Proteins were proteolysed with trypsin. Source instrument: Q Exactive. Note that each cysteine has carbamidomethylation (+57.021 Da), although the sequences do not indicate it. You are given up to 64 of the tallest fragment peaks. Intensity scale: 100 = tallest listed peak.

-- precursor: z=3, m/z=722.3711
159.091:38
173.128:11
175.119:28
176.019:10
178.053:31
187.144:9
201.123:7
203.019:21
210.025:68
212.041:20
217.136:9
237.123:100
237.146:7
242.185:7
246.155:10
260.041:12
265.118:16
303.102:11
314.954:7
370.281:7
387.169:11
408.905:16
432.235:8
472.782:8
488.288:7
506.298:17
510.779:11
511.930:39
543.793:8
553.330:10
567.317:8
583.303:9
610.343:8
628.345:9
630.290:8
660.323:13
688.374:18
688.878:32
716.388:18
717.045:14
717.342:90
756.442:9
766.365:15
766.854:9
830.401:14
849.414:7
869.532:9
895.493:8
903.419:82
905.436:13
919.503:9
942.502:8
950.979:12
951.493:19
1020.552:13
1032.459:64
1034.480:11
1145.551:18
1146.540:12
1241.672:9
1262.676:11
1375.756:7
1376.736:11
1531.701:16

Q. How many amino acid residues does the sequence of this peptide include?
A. 18 residues.

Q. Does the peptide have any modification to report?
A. The answer is no.

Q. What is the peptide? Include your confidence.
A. TYKLKPGTMIEWGNNWAR (firm, 99%)

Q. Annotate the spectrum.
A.
mz,ion
237.12,a2
717.34,y6
903.42,y7
1032.46,y8
159.09,imm(W)
175.12,y1
1145.55,y9
506.30,b4
1531.70,y13
265.12,b2
766.37,y13++
830.40,y14++
1020.55,b9
660.32,y5
950.98,y16++
510.78,b9++
1262.68,b11
387.17,PGTM internal
246.16,y2
432.24,y3
567.32,b10++
630.29,y10-NH3++
370.28,KLK internal
242.19,KL internal
488.29,b4-H2O

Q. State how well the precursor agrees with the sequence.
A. Taking 722.3702 as the calculated m/z, the error equals +1.2 ppm.

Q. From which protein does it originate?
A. Protein NipSnap homolog 1 (NIPSNAP1, Q9BPW8, Homo sapiens), residues 189 to 206; it is shared, with other genes numbering 1.

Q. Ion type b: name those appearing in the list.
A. b2, b4, b9, b10 and b11.